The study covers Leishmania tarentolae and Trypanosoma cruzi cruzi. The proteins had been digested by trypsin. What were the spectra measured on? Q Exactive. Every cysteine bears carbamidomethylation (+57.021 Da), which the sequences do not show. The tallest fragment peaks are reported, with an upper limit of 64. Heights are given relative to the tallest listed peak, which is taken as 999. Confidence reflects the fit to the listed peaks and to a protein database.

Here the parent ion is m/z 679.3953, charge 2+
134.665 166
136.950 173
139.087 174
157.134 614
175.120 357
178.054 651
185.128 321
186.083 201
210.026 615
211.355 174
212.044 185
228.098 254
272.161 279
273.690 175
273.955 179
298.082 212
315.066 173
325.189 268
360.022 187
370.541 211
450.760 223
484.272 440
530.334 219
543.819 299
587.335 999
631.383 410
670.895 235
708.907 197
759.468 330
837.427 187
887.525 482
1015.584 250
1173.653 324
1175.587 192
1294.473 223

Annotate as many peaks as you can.
175.120 [y1 +R] | 530.334 [y4 +LLE] | 631.383 [y5 +T] | 759.468 [y6 +K] | 887.525 [y7 +Q] | 1015.584 [y8 +Q] | 543.819 [y9²⁺ +A] | 1173.653 [y10 +S] | 587.335 [y10²⁺] | 185.128 [b2 +AL] | 272.161 [b3 +S] | 325.189 [b4-H2O] | 157.134 [a2]

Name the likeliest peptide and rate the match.
#1 ALSAQQKTLLER	0.99

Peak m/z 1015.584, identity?
That's y8 at m/z 1015.584, in other words the last 8 residues (QQKTLLER), charge 1+.

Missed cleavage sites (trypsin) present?
The enzyme failed to cut after K7, giving a count of 1.

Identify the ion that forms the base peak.
m/z 587.335 is identified as y10²⁺, representing the last 10 residues (SAQQKTLLER), charge 2+.